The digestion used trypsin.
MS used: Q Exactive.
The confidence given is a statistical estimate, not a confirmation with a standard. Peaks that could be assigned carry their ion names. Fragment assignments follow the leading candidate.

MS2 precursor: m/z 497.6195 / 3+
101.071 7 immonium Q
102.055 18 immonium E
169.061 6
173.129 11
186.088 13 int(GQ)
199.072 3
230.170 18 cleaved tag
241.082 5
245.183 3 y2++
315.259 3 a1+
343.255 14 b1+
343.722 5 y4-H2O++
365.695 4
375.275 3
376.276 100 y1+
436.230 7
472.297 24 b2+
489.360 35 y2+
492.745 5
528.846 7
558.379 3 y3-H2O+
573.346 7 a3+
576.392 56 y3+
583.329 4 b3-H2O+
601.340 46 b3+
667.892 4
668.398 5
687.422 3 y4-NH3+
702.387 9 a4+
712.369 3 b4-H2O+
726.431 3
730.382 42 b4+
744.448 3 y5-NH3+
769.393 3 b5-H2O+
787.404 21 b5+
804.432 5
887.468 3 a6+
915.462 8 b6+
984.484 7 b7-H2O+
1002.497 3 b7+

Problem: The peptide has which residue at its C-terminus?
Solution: K = lysine.

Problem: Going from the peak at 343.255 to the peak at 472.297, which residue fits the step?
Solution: Taking the difference yields 129.042, in agreement with glutamate (E), residue mass 129.043.

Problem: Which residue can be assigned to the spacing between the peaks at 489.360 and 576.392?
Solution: With a residue mass of 87.032, serine (S) matches the gap of 87.032.

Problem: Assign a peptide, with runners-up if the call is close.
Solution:
1. (tmt)-LEEEGQSLK(tmt), confident, 99%

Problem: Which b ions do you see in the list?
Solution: b1, b2, b3, b4, b5, b6 and b7.

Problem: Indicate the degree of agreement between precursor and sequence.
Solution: m/z (calc) = 497.6204; error = -1.8 ppm.

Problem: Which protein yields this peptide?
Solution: Glial fibrillary acidic protein (Gfap, P03995), residues 328 to 336.

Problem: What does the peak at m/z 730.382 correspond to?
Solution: The m/z 730.382 peak is b4+, meaning the first 4 residues (LEEE), charge 1+.